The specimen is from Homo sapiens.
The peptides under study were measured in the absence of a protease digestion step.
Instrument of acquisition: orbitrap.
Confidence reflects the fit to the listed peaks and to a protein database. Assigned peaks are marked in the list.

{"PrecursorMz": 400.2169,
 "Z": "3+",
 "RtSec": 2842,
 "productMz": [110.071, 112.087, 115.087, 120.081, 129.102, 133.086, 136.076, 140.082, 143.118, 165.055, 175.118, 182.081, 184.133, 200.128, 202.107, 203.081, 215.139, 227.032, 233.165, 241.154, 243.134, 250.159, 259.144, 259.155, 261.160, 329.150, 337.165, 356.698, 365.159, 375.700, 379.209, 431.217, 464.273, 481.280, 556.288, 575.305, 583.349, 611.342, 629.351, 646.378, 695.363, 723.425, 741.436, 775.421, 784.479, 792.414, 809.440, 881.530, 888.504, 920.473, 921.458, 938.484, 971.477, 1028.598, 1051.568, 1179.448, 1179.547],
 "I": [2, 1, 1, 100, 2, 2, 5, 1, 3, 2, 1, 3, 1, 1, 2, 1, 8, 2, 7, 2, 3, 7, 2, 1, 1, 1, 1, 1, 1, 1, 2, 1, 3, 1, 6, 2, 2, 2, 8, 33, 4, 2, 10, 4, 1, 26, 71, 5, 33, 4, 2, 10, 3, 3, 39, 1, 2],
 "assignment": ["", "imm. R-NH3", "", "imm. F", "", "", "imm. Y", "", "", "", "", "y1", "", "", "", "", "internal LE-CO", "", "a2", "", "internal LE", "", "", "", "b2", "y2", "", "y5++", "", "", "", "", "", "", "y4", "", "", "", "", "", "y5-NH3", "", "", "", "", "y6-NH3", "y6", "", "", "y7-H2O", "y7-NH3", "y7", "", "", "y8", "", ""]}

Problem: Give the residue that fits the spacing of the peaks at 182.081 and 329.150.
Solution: The interval measures 147.069 and matches phenylalanine (F), residue mass 147.068.

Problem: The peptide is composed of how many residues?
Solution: Number of residues: 9.

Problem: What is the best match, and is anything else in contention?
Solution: FLEPRARFY (high, 99%)

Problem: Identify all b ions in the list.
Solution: b2.

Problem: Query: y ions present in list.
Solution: y1, y2, y4, y5, y6, y7 and y8.

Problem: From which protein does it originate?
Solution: Serine/threonine-protein kinase Sgk1 (SGK1, O00141), residues 194 to 202; it is shared, with other genes numbering 1.